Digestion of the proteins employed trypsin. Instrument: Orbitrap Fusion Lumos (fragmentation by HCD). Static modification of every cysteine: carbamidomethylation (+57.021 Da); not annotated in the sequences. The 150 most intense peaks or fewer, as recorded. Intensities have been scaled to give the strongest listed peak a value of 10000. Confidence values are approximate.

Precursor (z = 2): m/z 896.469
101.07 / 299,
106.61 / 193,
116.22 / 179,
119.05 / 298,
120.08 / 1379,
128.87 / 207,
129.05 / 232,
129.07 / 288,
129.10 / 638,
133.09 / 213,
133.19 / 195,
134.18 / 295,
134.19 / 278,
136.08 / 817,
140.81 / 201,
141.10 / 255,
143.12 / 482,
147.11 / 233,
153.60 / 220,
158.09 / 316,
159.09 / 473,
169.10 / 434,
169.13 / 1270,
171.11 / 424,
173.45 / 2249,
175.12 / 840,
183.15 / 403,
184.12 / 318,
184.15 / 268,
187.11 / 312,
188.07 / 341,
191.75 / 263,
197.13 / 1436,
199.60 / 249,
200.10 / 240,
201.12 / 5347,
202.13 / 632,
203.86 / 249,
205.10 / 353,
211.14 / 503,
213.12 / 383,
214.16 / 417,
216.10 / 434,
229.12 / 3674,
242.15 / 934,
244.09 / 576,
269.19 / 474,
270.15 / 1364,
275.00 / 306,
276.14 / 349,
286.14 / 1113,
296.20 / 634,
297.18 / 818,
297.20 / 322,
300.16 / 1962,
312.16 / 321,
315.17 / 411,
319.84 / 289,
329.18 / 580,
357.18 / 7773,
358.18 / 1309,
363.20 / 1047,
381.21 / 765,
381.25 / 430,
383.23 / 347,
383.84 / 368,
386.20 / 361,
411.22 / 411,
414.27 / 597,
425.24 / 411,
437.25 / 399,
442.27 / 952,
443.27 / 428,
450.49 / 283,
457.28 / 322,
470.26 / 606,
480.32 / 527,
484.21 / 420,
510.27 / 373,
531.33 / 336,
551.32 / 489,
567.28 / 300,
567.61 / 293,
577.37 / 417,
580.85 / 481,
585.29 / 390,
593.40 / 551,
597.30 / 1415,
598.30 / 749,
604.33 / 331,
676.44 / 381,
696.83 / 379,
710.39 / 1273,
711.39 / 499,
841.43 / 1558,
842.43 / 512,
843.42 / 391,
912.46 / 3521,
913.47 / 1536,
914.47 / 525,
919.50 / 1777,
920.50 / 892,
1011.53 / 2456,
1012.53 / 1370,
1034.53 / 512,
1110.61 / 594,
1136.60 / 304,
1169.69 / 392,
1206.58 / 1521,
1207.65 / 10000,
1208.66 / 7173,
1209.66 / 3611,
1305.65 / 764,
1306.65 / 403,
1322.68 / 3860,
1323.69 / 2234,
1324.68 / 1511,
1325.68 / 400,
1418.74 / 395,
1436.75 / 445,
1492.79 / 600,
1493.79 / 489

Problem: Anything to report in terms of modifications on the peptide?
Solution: None.

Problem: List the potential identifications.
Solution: DIAGLDPVVAMLSFSTR (prob. 99%)

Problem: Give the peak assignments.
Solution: 1207.65 is y11, 357.18 is b4, 1208.66 is y11 iso1, 201.12 is a2, 1322.68 is y12, 229.12 is b2, 1209.66 is y11 iso2, 912.46 is y8, 1011.53 is y9, 1323.69 is y12 iso1, 300.16 is b3, 841.43 is y7, 913.47 is y8 iso1, 1324.68 is y12 iso2, 197.13 is int(PV), 597.30 is y5, 120.08 is imm F, 1012.53 is y9 iso1, 358.18 is b4 iso1, 710.39 is y6, 169.13 is int(PV-CO), 286.14 is int(GLD), 363.20 is y3, 442.27 is a5, 242.15 is int(IAG), 175.12 is y1, 1305.65 is y12-NH3, 598.30 is y5 iso1, 296.20 is int(PVV), 202.13 is a2 iso1, 470.26 is b5, 1492.79 is y14, 1110.61 is y10, 329.18 is a4, 914.47 is y8 iso2, 842.43 is y7 iso1, 711.39 is y6 iso1, 1493.79 is y14 iso1, 143.12 is int(GL-CO), 443.27 is a5 iso1, 171.11 is int(GL), 411.22 is int(DPVV), 425.24 is int(LDPV), 1306.65 is y12-NH3 iso1, 1325.68 is y12 iso3, 1418.74 is y13-NH3, 585.29 is b6, 510.27 is y4, 604.33 is y11++, 312.16 is int(DPV), 158.09 is y1-NH3, 567.28 is b6-H2O, 101.07 is int(AG-CO), 129.07 is int(AG)